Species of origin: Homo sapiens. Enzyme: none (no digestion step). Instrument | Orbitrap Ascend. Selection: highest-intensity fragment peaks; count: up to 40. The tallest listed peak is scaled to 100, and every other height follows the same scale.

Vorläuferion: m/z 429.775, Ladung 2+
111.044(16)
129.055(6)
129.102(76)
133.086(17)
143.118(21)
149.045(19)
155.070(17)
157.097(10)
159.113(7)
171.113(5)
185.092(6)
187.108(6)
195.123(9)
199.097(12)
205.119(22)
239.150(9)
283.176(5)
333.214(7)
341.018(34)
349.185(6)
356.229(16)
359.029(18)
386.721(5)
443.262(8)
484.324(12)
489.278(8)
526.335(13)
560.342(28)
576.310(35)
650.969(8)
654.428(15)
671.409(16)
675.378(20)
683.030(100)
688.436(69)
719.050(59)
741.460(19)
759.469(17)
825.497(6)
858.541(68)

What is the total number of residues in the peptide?
The peptide is 9 residues long.

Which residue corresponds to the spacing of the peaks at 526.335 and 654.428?
The interval measures 128.093 and matches lysine (K), residue mass 128.095.

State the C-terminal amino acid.
V = valine.

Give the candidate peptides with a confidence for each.
1. GIKGGLKSV [0.99]

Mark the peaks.
a(2)+ 143.118, b(2)+ 171.113, y(2)-H2O+ 187.108, y(2)+ 205.119, y(3)+ 333.214, b(4)+ 356.229, b(6)+ 526.335, y(6)+ 560.342, b(7)+ 654.428, y(7)-NH3+ 671.409, y(7)+ 688.436, b(8)+ 741.460, prec+ 858.541

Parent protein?
Serine-rich coiled-coil domain-containing protein 2 (CCSER2, Q9H7U1), residues 109 to 117.

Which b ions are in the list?
b2, b4, b6, b7 and b8.